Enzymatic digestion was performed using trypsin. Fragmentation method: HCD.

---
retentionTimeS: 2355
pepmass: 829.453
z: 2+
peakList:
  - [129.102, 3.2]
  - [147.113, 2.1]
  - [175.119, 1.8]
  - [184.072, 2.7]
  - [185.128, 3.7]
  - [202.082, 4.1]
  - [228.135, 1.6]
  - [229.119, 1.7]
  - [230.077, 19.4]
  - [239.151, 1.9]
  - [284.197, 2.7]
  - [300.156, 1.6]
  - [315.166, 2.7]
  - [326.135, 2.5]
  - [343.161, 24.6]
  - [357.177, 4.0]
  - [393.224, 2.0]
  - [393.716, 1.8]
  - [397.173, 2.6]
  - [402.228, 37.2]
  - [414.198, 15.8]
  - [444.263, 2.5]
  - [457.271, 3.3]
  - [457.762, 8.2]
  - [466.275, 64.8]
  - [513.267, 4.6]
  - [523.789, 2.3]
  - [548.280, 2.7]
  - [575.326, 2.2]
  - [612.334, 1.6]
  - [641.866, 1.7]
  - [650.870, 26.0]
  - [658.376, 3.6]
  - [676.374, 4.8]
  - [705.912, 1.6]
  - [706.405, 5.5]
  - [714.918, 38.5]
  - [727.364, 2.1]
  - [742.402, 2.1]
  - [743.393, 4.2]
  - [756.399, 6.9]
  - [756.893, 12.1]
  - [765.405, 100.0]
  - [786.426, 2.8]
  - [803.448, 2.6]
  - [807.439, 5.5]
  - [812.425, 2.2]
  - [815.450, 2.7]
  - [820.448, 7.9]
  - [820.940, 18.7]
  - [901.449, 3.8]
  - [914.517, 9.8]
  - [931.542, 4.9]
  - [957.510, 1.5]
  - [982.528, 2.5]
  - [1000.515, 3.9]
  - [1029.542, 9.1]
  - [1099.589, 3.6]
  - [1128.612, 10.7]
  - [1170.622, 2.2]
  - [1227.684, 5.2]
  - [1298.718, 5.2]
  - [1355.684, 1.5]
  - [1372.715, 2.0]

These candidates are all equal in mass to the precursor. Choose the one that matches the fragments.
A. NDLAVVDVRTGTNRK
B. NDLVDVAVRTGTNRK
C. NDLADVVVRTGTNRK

A fits best. b and y ions that find a matching peak: 17 for A, 13 for B and 14 for C.

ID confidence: 0.99
Peak identities:
147.11  y1
575.33  y5
676.37  y6
931.54  y8
466.28  y8(2+)
523.79  y9(2+)
658.38  y12(2+)
714.92  y13(2+)
230.08  b2
343.16  b3
414.20  b4
513.27  b5
612.33  b6
727.36  b7
982.53  b9
1355.68  b13
756.40  b14(2+)
129.10  y1-H2O
815.45  y7-NH3
914.52  y8-NH3
457.27  y8-H2O(2+)
457.76  y8-NH3(2+)
1029.54  y9-NH3
1128.61  y10-NH3
1227.68  y11-NH3
1298.72  y12-NH3
705.91  y13-H2O(2+)
706.41  y13-NH3(2+)
326.14  b3-NH3
397.17  b4-NH3
202.08  a2
315.17  a3
820.45  parent-H2O(2+)
820.94  parent-NH3(2+)
185.13  LA internal
229.12  DL internal
284.20  LAV internal
300.16  DLA internal